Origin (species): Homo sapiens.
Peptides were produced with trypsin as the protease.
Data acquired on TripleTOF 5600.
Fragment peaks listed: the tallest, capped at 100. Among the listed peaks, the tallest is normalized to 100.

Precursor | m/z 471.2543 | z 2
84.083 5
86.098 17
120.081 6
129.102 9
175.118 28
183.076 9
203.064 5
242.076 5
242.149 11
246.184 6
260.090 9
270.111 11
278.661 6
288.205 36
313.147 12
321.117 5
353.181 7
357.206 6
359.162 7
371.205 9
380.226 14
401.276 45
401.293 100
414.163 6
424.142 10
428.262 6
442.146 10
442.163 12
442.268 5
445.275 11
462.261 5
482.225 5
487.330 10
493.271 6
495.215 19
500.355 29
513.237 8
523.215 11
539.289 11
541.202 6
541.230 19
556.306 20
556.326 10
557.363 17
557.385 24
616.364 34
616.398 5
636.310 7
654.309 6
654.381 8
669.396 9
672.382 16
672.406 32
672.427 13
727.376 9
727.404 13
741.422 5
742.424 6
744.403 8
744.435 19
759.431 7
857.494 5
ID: DPGDRLIR
Match confidence: very weak
Close rivals: HKDC(cam)LLR, very weak
More than one peptide fits the precursor and some of the fragments.
Measured neutral mass: 940.494 Da
Peak annotations (first sequence):
- immonium L/I, 86.098
- y1, 175.118
- b3, 270.111
- y2, 288.205
- y3, 401.293
- precursor-H2O 2+, 462.261
- a5, 513.237
- internal PGDRL, 539.289
- b5, 541.230
- y4, 557.385
- b6-H2O, 636.310
- b6, 654.309
- y5, 672.406